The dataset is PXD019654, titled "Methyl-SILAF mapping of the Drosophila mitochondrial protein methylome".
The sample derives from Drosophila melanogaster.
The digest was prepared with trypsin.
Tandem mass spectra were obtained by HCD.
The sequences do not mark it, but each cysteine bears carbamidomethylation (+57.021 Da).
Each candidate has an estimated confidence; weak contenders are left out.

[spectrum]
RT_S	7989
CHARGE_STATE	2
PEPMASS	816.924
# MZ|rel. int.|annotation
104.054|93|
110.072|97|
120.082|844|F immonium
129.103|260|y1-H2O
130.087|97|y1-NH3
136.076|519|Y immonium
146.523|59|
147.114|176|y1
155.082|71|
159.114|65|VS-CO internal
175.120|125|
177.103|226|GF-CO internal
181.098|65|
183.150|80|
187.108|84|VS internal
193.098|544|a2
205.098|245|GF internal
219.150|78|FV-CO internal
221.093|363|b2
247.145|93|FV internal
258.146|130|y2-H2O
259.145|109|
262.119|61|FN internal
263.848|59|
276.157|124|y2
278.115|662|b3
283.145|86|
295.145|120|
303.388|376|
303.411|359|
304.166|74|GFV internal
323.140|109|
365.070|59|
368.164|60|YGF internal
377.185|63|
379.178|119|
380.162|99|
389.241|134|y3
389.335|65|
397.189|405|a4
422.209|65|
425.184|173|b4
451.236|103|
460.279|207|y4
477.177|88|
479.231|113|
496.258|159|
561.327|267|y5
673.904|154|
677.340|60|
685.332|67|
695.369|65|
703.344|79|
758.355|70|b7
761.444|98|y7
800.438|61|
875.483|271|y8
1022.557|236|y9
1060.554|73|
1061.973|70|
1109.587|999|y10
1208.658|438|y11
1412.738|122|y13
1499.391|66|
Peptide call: GYGFVSFNSLTALEK (confidence 0.99)
Mods: none | Theoretical neutral mass: 1631.8195 Da | Bonds covered: 12 of 14 | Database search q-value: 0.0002 | Precursor neutral mass: 1631.833 Da | Order not shown by the fragments: G1-Y2, S9-L10